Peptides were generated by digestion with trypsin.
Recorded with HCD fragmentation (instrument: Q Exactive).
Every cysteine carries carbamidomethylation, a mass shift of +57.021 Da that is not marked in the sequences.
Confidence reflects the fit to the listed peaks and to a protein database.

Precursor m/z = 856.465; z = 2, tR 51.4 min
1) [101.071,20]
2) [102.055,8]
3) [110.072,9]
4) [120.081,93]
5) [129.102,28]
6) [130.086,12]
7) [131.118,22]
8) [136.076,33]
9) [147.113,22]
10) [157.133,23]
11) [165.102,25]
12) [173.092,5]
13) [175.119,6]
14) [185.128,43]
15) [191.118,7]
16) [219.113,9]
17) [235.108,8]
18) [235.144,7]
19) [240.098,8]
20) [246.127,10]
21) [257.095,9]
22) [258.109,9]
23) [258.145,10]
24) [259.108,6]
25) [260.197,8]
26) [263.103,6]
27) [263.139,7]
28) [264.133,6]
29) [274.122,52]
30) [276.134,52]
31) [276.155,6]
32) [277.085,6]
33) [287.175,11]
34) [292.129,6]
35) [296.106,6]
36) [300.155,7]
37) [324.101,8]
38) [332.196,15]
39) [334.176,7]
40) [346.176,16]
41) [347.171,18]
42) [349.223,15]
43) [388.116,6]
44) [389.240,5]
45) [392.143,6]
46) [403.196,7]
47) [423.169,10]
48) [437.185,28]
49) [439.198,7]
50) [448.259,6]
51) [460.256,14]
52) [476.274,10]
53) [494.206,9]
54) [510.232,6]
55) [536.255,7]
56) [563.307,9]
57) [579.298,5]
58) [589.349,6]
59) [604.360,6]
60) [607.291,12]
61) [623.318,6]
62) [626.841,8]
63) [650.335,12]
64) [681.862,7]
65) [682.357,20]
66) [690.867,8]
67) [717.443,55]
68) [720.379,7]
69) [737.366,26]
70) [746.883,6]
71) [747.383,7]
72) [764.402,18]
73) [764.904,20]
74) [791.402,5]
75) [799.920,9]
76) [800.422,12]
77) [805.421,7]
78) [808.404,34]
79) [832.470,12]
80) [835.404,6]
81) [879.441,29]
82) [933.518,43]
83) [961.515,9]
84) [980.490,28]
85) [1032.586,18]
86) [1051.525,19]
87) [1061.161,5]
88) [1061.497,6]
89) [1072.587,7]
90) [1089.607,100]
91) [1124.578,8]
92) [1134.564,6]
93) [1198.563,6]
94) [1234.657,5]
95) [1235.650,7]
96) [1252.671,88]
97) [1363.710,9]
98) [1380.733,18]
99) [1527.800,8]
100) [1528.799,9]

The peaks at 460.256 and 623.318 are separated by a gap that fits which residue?
Between the peaks lies a gap of 163.062, matching tyrosine (Y), for which the residue mass is 163.063.

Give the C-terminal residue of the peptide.
Lysine, symbol K.

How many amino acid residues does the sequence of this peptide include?
Residues: 15.

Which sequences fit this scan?
1. IAFQYGVTDLRGMLK - very high

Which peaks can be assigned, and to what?
147.113 -> y1 | 260.197 -> y2 | 448.259 -> y4 | 604.360 -> y5 | 717.443 -> y6 | 832.470 -> y7 | 933.518 -> y8 | 1032.586 -> y9 | 1089.607 -> y10 | 1252.671 -> y11 | 626.841 -> y11++ | 1380.733 -> y12 | 690.867 -> y12++ | 1527.800 -> y13 | 764.402 -> y13++ | 799.920 -> y14++ | 185.128 -> b2 | 332.196 -> b3 | 460.256 -> b4 | 623.318 -> b5 | 129.102 -> y1-H2O | 130.086 -> y1-NH3 | 1072.587 -> y10-NH3 | 1234.657 -> y11-H2O | 1235.650 -> y11-NH3 | 1363.710 -> y12-NH3 | 681.862 -> y12-H2O++ | 682.357 -> y12-NH3++ | 791.402 -> y14-NH3++ | 157.133 -> a2 | 191.118 -> internal AF-CO | 219.113 -> internal AF | 258.145 -> internal GVT | 264.133 -> internal QY-CO | 276.134 -> internal FQ | 292.129 -> internal QY | 347.171 -> internal AFQ | 439.198 -> internal FQY | 510.232 -> internal AFQY | 101.071 -> Imm-Q | 120.081 -> Imm-F | 136.076 -> Imm-Y | 764.904 -> y13++ M+1 | 800.422 -> y14++ M+1 | 1528.799 -> y13 M+1

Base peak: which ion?
The identity of the m/z 1089.607 peak is y10: the last 10 residues (GVTDLRGMLK), charge 1+.